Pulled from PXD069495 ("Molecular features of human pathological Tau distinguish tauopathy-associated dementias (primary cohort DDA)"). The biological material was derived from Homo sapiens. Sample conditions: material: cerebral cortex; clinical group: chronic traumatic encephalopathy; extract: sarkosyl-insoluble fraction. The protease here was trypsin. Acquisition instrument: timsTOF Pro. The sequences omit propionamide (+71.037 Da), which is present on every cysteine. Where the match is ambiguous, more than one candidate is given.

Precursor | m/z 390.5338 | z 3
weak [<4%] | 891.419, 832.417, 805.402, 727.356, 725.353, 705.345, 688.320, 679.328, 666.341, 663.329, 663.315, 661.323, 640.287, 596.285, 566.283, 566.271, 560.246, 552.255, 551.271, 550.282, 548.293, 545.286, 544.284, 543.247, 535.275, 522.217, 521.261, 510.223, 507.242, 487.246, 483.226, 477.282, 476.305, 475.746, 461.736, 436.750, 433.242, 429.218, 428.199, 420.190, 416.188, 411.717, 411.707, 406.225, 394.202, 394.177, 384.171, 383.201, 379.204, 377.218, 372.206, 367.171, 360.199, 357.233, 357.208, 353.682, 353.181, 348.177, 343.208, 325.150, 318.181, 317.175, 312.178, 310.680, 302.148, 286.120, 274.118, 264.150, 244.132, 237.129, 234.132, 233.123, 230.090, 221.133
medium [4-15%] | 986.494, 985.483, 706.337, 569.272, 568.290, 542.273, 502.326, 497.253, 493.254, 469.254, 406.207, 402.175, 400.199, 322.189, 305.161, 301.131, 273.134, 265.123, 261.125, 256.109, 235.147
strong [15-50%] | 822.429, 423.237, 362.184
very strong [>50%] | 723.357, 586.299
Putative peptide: SPYVHYTFR, confident
Calculated monoisotopic mass: 1168.5665 Da | Explained intensity: 65% | Backbone bonds with an ion: 6 of 8 | From protein: Neural cell adhesion molecule L1 (L1CAM, P32004) | Protein's organism: Homo sapiens | Termini: one end was not made by the enzyme | Residues the ladder does not order: S1-P2, F8-R9
Peaks accounted for: 322.189 -> y2, 423.237 -> y3, 586.299 -> y4, 723.357 -> y5, 362.184 -> y5^2, 822.429 -> y6, 411.717 -> y6^2, 985.483 -> y7, 493.254 -> y7^2, 305.161 -> y2-17, 406.207 -> y3-17, 568.290 -> y4-18, 569.272 -> y4-17, 705.345 -> y5-18, 706.337 -> y5-17, 353.181 -> y5-18^2, 805.402 -> y6-17, 429.218 -> b4-18, 566.271 -> b5-18, 261.125 -> int. PY, 273.134 -> int. HY-28, 301.131 -> int. HY, 400.199 -> int. YVH, 497.253 -> int. PYVH